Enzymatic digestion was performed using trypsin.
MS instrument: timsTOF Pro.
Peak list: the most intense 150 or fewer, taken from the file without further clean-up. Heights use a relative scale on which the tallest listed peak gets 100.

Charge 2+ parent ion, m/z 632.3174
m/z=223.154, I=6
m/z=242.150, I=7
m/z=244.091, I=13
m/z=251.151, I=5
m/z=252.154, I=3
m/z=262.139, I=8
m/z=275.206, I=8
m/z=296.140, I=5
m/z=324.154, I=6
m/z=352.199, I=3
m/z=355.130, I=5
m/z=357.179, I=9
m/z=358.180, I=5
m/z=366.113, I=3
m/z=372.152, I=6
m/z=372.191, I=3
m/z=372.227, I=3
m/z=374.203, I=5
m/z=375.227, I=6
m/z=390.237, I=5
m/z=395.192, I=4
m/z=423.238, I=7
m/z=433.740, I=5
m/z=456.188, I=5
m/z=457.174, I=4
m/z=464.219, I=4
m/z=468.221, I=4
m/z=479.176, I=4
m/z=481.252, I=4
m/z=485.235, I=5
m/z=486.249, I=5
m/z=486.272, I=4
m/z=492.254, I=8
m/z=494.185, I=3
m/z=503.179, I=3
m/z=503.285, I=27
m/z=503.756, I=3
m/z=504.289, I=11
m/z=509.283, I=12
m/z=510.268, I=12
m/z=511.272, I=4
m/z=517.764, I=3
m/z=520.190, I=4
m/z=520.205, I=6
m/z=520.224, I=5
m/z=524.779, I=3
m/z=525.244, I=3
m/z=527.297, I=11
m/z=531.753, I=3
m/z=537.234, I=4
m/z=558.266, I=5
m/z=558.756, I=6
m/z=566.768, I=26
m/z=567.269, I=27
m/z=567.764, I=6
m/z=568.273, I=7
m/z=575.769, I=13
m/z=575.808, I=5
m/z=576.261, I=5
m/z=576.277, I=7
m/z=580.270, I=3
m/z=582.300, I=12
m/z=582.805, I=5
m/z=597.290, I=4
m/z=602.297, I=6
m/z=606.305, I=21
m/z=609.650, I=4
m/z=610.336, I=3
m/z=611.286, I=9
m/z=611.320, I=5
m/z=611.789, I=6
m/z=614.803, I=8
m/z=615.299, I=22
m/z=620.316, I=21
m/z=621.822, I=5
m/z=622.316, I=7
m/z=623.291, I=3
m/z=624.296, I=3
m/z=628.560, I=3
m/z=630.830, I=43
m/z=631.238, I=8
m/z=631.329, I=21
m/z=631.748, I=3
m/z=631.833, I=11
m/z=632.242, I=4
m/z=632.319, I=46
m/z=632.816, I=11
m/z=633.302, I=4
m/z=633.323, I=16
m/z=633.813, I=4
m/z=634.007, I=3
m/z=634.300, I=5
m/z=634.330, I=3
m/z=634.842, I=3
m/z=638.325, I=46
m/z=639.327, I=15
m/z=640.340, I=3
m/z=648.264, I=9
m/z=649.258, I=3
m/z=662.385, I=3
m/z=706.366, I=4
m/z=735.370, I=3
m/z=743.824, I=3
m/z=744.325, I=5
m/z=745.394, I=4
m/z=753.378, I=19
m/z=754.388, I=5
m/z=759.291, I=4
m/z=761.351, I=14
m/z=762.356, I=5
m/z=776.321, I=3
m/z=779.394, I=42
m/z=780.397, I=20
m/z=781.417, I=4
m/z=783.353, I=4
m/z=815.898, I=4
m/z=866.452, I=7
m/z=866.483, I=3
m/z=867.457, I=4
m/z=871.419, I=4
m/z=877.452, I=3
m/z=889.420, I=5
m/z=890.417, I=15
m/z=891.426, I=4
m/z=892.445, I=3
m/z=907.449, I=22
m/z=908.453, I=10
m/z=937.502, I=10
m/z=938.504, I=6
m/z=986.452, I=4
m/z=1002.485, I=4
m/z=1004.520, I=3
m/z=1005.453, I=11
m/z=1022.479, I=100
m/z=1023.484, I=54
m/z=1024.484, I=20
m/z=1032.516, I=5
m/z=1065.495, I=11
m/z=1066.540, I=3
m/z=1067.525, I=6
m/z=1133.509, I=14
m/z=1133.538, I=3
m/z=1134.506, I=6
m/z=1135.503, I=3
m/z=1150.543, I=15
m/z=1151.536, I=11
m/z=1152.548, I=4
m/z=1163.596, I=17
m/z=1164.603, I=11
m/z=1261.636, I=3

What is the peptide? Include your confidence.
IQDQFEQIDK
Assignment confidence: 0.99

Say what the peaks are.
262.139 -> y2 | 375.227 -> y3 | 503.285 -> y4 | 779.394 -> y6 | 907.449 -> y7 | 1022.479 -> y8 | 1150.543 -> y9 | 575.769 -> y9(2+) | 242.150 -> b2 | 357.179 -> b3 | 485.235 -> b4 | 761.351 -> b6 | 889.420 -> b7 | 1002.485 -> b8 | 486.249 -> y4-17 | 615.299 -> y5-17 | 890.417 -> y7-17 | 1005.453 -> y8-17 | 1133.509 -> y9-17 | 566.768 -> y9-18(2+) | 567.269 -> y9-17(2+) | 744.325 -> b6-17 | 632.319 -> prec(2+) | 244.091 -> int(QD) | 372.152 -> int(QDQ) | 520.205 -> int(DQFE) | 504.289 -> y4 M+1 | 632.816 -> prec(2+) M+1 | 633.323 -> prec(2+) M+2 | 762.356 -> b6 M+1 | 780.397 -> y6 M+1 | 891.426 -> y7-17 M+1 | 908.453 -> y7 M+1 | 1023.484 -> y8 M+1 | 1024.484 -> y8 M+2 | 1134.506 -> y9-17 M+1 | 1135.503 -> y9-17 M+2 | 1151.536 -> y9 M+1 | 1152.548 -> y9 M+2

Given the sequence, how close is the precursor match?
The error is +4.7 ppm relative to the theoretical m/z of 632.3144.